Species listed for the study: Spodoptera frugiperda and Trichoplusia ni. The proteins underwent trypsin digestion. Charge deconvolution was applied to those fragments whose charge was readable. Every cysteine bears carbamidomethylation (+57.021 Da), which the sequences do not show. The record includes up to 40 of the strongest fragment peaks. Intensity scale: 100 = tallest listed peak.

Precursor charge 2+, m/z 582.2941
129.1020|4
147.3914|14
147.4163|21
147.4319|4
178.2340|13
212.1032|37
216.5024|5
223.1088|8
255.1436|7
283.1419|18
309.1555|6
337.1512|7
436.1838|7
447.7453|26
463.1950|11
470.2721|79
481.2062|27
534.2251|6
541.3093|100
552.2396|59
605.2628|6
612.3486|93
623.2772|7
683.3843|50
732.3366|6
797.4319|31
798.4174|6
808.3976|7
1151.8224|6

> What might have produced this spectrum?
{"[Gln->pyro-Glu]-QGTPNAAAPTPR": "very strong"}

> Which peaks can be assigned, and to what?
y5 541.31, y6 612.35, y4 470.27, b6 552.24, y7 683.38, int. PN 212.10, y8 797.43, b5 481.21, y9²⁺ 447.75, int. PNA 283.14, b5-H2O 463.20, b7 623.28, y2-NH3 255.14, b6-H2O 534.23, b7-H2O 605.26

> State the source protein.
RE1-silencing transcription factor-like isoform X4 (LOC113493546, A0A7E5VGK3, Trichoplusia ni), residues 825 to 836.

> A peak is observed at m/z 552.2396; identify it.
That's b6 at m/z 552.2396, in other words the first 6 residues (QGTPNA), charge 1+.

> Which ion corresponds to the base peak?
m/z 541.3093 is assigned as y5, that is, the last 5 residues (APTPR), charge 1+.